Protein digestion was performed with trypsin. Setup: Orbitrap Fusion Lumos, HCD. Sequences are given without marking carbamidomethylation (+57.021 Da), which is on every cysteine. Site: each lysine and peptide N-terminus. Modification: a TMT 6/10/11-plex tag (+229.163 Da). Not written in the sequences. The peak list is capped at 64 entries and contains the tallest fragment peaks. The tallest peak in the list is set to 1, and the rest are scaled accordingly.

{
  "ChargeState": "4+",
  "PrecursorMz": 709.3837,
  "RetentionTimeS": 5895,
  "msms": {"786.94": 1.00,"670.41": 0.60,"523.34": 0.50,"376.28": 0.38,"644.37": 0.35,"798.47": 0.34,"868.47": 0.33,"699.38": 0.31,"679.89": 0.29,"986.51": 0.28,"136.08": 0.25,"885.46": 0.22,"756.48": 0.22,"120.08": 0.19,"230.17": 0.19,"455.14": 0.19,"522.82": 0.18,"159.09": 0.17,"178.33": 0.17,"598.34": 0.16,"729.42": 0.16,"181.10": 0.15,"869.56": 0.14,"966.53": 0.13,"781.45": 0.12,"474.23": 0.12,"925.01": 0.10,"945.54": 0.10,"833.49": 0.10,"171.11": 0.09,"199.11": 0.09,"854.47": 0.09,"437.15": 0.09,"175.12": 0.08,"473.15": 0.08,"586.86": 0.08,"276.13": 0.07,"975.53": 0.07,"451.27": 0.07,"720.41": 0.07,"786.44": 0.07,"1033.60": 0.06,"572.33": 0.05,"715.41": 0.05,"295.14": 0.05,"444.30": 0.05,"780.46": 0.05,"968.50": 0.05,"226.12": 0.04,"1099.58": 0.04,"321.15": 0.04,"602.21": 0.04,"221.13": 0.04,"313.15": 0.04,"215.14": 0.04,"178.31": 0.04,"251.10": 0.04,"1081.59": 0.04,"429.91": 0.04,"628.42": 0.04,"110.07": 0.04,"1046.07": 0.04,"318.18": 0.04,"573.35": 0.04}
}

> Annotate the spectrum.
175.12 = y1; 451.27 = y3; 598.34 = y4; 699.38 = y5; 885.46 = y6; 986.51 = y7; 1099.58 = y8; 444.30 = b2; 573.35 = b3; 522.82 = b5^2; 586.86 = b6^2; 644.37 = b7^2; 679.89 = b8^2; 729.42 = b9^2; 786.94 = b10^2; 868.47 = b11^2; 925.01 = b12^2; 975.53 = b13^2; 321.15 = y2-17; 968.50 = y7-18; 1081.59 = y8-18; 720.41 = b9-18^2; 966.53 = b13-18^2; 171.11 = AV internal; 215.14 = LT internal; 120.08 = imm F; 136.08 = imm Y; 159.09 = imm W; 230.17 = whole tag

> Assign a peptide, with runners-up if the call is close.
* TIENKQDAVDYLTWTFLYR (99%)

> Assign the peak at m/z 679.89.
Peak m/z 679.89 -> b8^2: the first 8 residues (TIENKQDA), charge 2+.

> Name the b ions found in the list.
b2, b3, b5, b6, b7, b8, b9, b10, b11, b12 and b13.